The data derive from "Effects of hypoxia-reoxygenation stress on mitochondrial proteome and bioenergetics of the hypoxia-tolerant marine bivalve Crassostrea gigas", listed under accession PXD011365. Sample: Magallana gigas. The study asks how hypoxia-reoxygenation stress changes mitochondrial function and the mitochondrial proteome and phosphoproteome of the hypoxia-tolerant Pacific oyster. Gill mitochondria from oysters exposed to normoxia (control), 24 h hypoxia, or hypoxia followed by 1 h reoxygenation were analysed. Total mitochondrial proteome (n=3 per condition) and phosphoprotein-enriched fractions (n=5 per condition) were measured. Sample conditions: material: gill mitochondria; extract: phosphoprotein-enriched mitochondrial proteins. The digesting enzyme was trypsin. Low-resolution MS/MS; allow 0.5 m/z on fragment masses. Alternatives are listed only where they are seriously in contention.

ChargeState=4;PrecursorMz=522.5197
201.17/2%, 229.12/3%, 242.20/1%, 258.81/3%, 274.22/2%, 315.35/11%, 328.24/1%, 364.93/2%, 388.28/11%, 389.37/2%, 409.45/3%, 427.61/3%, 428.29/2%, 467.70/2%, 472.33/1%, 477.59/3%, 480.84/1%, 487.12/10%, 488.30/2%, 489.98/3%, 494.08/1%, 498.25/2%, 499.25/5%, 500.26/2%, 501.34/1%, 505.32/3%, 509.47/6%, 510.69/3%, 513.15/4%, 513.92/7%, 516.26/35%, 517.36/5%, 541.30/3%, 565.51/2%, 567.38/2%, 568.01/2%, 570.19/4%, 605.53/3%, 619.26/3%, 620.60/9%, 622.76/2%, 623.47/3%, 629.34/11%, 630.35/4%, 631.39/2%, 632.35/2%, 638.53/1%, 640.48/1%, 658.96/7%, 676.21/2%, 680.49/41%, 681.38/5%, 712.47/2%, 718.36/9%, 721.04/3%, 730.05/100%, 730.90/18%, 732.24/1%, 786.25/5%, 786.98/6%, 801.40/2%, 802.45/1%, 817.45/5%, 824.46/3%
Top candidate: KDLSDHNISAYDVLQNVR, high, 99%
Cleavages seen: 5 of 17; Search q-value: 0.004; Measured neutral mass: 2086.050 Da; Residues the ladder does not order: K1-Y11, N16-R18
Fragment ions: 388.28 (y3) | 516.26 (y4) | 629.34 (y5) | 315.35 (y5(2+)) | 622.76 (b11(2+)) | 680.49 (b12(2+)) | 730.05 (b13(2+)) | 487.12 (b13(3+)) | 498.25 (y4-18) | 499.25 (y4-17) | 389.37 (y3 iso1) | 500.26 (y4-17 iso1) | 517.36 (y4 iso1) | 630.35 (y5 iso1)